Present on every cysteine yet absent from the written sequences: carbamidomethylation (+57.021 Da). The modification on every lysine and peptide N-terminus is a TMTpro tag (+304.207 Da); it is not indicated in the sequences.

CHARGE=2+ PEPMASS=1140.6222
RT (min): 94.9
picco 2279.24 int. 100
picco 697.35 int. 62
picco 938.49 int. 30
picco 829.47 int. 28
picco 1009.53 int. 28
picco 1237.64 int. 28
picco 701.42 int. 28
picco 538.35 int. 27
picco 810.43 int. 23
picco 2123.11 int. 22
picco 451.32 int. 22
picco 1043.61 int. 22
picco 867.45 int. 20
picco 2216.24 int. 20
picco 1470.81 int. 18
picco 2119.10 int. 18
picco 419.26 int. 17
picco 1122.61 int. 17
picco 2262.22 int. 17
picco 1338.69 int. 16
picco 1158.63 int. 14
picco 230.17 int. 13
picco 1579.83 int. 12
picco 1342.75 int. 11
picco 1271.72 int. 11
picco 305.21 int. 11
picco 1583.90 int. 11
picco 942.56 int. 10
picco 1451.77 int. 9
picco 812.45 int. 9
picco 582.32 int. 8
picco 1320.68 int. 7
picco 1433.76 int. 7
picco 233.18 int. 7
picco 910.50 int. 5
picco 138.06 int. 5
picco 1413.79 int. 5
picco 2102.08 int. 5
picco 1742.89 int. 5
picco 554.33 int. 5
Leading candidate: NYDIGAALDTIQYSK (confident)
Modifications: only the fixed ones | Elemental formula: C90[13C]14H164N20[15N]4O32 | Monoisotopic mass: 2279.2295 Da | Mass error: +0.2 ppm | Matched intensity: 72% | Bond coverage: 14 of 14 | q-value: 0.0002 | Species: Rattus norvegicus | Stretches of unproven order: none
Marked peaks: tag ion (305.21); b1 (419.26); y1 (451.32); y2 (538.35); a2 (554.33); b2 (582.32); b3 (697.35); y3 (701.42); b4 (810.43); y4-NH3 (812.45); y4 (829.47); b5 (867.45); a6 (910.50); b6 (938.49); y5 (942.56); b7 (1009.53); y6 (1043.61); b8 (1122.61); y7 (1158.63); b9 (1237.64); y8 (1271.72); b10-H2O (1320.68); b10 (1338.69); y9 (1342.75); y10 (1413.79); b11-H2O (1433.76); b11 (1451.77); y11 (1470.81); b12 (1579.83); y12 (1583.90); b13 (1742.89)

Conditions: Organism: Rattus norvegicus. Sample details: material: hippocampus; time: young adult (8 weeks old at start); tmt mix: ethanol gavage and water gavage rats; fraction: 5. The proteins had been digested by trypsin. Mass spectrometer: Q Exactive HF.